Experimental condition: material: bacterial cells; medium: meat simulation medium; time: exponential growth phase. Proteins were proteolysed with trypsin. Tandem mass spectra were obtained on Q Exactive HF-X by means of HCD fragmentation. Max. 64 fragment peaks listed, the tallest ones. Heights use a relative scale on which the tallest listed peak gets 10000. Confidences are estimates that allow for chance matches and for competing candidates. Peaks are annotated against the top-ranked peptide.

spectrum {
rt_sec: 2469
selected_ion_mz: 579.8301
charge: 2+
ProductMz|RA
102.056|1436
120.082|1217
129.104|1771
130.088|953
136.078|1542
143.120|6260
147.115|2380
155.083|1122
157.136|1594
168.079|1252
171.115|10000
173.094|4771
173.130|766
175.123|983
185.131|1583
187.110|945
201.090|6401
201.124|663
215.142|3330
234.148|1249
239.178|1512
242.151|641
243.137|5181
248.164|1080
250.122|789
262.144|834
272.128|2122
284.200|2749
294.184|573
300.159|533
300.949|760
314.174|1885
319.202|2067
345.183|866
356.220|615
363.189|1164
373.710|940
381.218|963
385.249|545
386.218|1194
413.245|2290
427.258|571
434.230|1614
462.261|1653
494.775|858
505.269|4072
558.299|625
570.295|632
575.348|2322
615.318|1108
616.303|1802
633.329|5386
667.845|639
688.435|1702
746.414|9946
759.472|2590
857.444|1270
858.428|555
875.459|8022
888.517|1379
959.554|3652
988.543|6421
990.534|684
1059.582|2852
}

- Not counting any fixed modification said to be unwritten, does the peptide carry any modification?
  No, nothing to report.

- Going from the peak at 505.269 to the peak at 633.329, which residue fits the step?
  Gap: 128.060 | Match: glutamine (Q) | Residue mass: 128.059

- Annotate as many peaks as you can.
  y1 +K 147.115, y2 +T 248.164, y3 +A 319.202, y4 +D 434.230, y5 +A 505.269, y6 +Q 633.329, y7 +I 746.414, y7 2+ 373.710, y8 +E 875.459, y9 +L 988.543, y9 2+ 494.775, y10 +A 1059.582, b2 +VA 171.115, b3 +L 284.200, b4 +E 413.245, y1-H2O 129.104, y1-NH3 130.088, y6-H2O 615.318, y6-NH3 616.303, y8-H2O 857.444, y8-NH3 858.428, a2 143.120, a4 385.249, AT-H2O internal 155.083, AL-CO internal 157.136, AT internal 173.094, AL internal 185.131, LE-CO internal 215.142, IQ internal 242.151, LE internal 243.137, ALE internal 314.174, LEI internal 356.220, ALEI internal 427.258, immonium E 102.056

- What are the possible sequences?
  - VALEIQADATK 0.99
Further peaks fit a co-eluting peptide: AEAEAILVESK, charge 2, m/z 580.32; its peaks: b2 201.090, y2 234.148, b3 272.128, y3 363.189, y4 462.261, y5 575.348, y6 688.435, y7 759.472, y8 888.517, y9 959.554